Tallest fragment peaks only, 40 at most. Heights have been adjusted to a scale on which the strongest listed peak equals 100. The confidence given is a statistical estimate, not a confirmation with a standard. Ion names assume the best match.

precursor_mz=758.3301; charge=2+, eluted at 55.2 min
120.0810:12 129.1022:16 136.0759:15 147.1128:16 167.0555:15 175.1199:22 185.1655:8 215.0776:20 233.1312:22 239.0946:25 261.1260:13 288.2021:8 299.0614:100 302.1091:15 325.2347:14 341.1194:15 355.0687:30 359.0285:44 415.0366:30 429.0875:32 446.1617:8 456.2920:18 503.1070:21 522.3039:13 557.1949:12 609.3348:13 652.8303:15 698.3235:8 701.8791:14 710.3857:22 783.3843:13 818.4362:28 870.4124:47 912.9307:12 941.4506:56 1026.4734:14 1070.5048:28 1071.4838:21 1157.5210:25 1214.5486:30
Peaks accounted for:
imm(F): 120.0810
y1: 175.1199
b2: 215.0776
y2: 288.2021
b3: 302.1091
b4-H2O: 341.1194
b5: 446.1617
y4: 522.3039
b6-H2O: 557.1949
y5: 609.3348
y6: 710.3857
y7: 870.4124
y8: 941.4506
y9: 1070.5048
y10: 1157.5210
y11: 1214.5486
Hits:
1) (+43.01)-GNSGSEAC(+57.02)TSSFLR, probability 0.99
PTMs: carbamylation on the N-terminus and carbamidomethylation on C8
Molecular formula: C59H94N20O25S
Calculated monoisotopic mass: 1514.6420 Da
Mass error: +2.4 ppm
Bonds covered: 11 of 13
Protein's organism: Homo sapiens
Observed mass: 1514.646 Da

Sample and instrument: Species sampled: Homo sapiens. The sample: strain: U2OS; treatment: hydroxyurea; time: 2 h; extract: His10-SUMO-2 conjugate purification (denaturing). The proteins were cleaved with trypsin. Fragmentation was done with HCD.